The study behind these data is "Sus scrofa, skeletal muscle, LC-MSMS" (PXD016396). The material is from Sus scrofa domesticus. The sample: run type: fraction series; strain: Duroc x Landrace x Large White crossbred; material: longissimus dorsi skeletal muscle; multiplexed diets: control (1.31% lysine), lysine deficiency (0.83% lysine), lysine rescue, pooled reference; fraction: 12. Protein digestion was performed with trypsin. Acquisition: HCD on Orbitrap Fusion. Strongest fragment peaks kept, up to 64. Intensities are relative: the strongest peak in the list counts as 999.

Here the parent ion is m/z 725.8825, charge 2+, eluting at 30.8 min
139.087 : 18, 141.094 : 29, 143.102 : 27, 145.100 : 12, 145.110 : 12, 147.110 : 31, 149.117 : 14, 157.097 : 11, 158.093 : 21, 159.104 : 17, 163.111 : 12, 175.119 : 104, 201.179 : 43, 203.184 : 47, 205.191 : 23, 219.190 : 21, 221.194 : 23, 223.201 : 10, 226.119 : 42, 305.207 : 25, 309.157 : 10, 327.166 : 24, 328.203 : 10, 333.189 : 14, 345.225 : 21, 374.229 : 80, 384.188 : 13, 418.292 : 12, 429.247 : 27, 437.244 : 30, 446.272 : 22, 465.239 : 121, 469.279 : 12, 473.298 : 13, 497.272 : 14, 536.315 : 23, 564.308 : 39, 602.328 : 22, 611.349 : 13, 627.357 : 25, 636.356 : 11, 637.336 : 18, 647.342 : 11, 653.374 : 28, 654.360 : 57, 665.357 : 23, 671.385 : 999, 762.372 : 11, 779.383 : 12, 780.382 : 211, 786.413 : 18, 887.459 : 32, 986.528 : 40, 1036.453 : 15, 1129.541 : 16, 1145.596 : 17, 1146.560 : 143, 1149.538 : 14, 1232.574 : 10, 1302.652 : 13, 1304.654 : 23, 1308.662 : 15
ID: [iTRAQ8plex]-C[Carbamidomethyl]VTDPQTGLR, 0.99
Modifications: an iTRAQ 8-plex tag on the N-terminus and carbamidomethylation on C1; Molecular formula: C53[13C]7H103N18[15N]O20S; Theoretical neutral mass: 1449.7553 Da; Matched intensity: 68%; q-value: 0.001; Precursor neutral mass: 1449.750 Da; Order not fixed by the main ion series: P5-Q6, G8-L9
Assignments: y1 175.119 | y3 345.225 | y4 446.272 | y6 671.385 | y7 786.413 | y8 887.459 | y9 986.528 | b1 465.239 | b2 564.308 | b3 665.357 | b4 780.382 | y1-17 158.093 | y4-17 429.247 | y6-18 653.374 | y6-17 654.360 | b4-18 762.372 | a1 437.244 | a2 536.315 | int. PQ 226.119 | int. PQT-18 309.157 | int. PQT 327.166 | int. PQTG 384.188 | int. PQTGL 497.272